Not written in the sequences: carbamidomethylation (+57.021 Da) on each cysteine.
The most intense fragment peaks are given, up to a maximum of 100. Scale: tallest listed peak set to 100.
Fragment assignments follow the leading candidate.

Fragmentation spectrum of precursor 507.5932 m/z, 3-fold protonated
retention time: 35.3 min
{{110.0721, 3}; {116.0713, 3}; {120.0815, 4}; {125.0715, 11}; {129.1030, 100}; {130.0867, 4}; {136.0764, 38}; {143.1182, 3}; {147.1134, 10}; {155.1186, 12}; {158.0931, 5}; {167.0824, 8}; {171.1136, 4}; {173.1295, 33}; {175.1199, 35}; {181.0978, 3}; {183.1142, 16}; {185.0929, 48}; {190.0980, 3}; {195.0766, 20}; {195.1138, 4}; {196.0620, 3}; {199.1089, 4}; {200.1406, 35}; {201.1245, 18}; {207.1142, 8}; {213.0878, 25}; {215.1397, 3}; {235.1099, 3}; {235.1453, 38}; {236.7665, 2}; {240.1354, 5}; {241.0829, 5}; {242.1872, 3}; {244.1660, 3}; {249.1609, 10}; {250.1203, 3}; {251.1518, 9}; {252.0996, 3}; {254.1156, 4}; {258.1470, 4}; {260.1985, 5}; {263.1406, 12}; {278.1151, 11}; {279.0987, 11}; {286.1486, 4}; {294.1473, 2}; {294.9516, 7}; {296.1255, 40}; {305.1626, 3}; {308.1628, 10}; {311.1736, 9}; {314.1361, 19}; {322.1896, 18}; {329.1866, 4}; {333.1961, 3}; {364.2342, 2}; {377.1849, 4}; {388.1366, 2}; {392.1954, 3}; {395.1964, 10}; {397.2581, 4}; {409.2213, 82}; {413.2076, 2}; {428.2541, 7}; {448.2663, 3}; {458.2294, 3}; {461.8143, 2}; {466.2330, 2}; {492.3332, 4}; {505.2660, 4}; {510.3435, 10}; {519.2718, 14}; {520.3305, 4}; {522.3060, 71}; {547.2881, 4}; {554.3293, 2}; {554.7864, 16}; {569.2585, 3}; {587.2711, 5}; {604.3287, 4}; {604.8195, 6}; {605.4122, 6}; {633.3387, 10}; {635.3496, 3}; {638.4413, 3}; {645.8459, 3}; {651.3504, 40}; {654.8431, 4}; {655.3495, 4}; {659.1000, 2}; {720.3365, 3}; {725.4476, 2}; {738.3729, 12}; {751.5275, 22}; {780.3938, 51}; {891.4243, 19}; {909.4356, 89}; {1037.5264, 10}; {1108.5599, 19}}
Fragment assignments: 175.1199 is y1, 322.1896 is y2, 409.2213 is y3, 522.3060 is y4, 651.3504 is y5, 780.3938 is y6, 909.4356 is y7, 1037.5264 is y8, 519.2718 is y8²⁺, 1108.5599 is y9, 554.7864 is y9²⁺, 604.3287 is y10²⁺, 654.8431 is y11²⁺, 213.0878 is b2, 314.1361 is b3, 413.2076 is b4, 158.0931 is y1-NH3, 305.1626 is y2-NH3, 392.1954 is y3-NH3, 633.3387 is y5-H2O, 891.4243 is y7-H2O, 645.8459 is y11-H2O²⁺, 195.0766 is b2-H2O, 296.1255 is b3-H2O, 395.1964 is b4-H2O, 466.2330 is b5-H2O, 185.0929 is a2, 143.1182 is int. VA-CO, 171.1136 is int. VA, 173.1295 is int. TV-CO, 181.0978 is int. PT-H2O, 183.1142 is int. TV-H2O, 199.1089 is int. PT, 200.1406 is int. AK, 201.1245 is int. TV, 207.1142 is int. SF-CO, 235.1099 is int. SF, 240.1354 is int. KE-H2O, 258.1470 is int. KE, 388.1366 is int. EEQ[Deamidated], 428.2541 is int. VAKE, 458.2294 is int. AKEE, 120.0815 is Imm-F, 655.3495 is y11²⁺ iso1
Peptide call: DPTVAKEEQ[Deamidated]ISFR
Reliability: near certain
Molecular formula: C66H105N17O24; Calculated monoisotopic mass: 1519.7518 Da; Error: +3.9 ppm; Share of listed intensity explained: 64%; Backbone bonds with an ion: 11 of 12; Protein match: Angiopoietin-2 (ANGPT2, O15123); Position in protein: 270-282; Organism: Homo sapiens; Neutral mass: 1519.758 Da

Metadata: This one is from Homo sapiens. The sample was digested using trypsin. Peptide fragmentation: HCD.